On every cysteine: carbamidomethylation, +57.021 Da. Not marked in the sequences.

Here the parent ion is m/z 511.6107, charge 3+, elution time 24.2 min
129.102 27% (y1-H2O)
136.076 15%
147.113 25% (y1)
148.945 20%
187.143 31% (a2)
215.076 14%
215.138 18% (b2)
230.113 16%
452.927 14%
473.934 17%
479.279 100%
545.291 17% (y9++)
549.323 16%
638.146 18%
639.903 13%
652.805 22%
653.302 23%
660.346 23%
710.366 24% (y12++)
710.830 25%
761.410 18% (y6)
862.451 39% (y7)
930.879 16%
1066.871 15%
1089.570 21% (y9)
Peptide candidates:
1. LTTQNITKEDLEK (0.99)
Mods: none
Theoretical neutral mass: 1531.8094 Da
Share of listed intensity explained: 37%
Bond coverage: 6 of 12
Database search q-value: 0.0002
Protein's organism: Saccharomyces cerevisiae
Neutral mass: 1531.810 Da

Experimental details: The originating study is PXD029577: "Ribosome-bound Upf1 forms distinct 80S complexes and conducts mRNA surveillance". Organism(s): Saccharomyces cerevisiae. The study asks when and how the nonsense-mediated mRNA decay factors Upf1, Upf2 and Upf3 associate with ribosomes in yeast. FLAG-tagged wild-type and mutant Upf proteins were immunopurified with their bound ribosomes, and the input and immunopurified ribosome fractions were analysed by mass spectrometry. Biological triplicates of each strain were measured in technical triplicate. Recorded for this sample: method: Orbitrap Fusion Lumos, C-terminal FLAG tag dataset. The proteins underwent trypsin digestion.